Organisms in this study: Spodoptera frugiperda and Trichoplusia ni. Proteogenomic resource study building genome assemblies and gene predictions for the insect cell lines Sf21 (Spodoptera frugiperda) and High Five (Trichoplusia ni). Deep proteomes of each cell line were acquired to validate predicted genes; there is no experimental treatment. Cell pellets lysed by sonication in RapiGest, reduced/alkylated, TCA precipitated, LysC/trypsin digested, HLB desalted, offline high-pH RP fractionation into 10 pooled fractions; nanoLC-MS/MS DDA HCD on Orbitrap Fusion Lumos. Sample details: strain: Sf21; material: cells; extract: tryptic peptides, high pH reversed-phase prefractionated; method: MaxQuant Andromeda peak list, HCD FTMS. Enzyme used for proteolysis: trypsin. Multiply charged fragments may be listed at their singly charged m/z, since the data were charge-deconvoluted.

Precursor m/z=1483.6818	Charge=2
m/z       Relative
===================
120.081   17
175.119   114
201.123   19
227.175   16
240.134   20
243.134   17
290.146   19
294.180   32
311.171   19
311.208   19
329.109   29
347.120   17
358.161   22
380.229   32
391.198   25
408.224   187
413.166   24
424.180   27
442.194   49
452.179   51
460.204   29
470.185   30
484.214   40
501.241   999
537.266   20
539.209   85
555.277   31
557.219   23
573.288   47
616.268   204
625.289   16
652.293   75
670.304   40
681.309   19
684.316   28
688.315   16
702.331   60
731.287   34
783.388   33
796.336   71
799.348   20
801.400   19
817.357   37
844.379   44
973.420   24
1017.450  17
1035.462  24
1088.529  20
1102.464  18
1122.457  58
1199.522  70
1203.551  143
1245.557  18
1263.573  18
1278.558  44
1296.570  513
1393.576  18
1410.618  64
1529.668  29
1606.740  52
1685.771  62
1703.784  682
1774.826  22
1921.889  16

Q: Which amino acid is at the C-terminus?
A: The residue is arginine (R).

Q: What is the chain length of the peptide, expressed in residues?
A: The peptide is 27 residues long.

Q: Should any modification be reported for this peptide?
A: Yes. Modification entry: deamidation on N3.

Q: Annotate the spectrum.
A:
* 175.119 = y1 +R
* 290.146 = y2 +D
* 501.241 = y4 +PN
* 616.268 = y5 +D
* 844.379 = y7 +ID
* 973.420 = y8 +E
* 1102.464 = y9 +E
* 1199.522 = y10 +P
* 1296.570 = y11 +P
* 1410.618 = y12 +N
* 1606.740 = y14 +PV
* 1703.784 = y15 +P
* 1774.826 = y16 +A
* 1921.889 = y17 +F
* 688.315 = b7
* 801.400 = b8 +L
* 1263.573 = b12
* 484.214 = y4-NH3
* 1278.558 = y11-H2O
* 1393.576 = y12-NH3
* 1685.771 = y15-H2O
* 413.166 = b4-H2O
* 470.185 = b5-H2O
* 557.219 = b6-H2O
* 670.304 = b7-H2O
* 783.388 = b8-H2O
* 1245.557 = b12-H2O
* 201.123 = a2
* 227.175 = internal LL
* 243.134 = internal LE
* 294.180 = internal PPV
* 311.171 = internal PVN
* 347.120 = internal N(deam)SGS
* 358.161 = internal LED
* 408.224 = internal PPVN
* 681.309 = internal PPEEID
* 120.081 = immonium F

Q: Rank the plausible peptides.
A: EVN(deam)SGSLLEDFAPPVNPPEEIDDPNDR
Estimated confidence: probable, 95%

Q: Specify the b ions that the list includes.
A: b7, b8 and b12.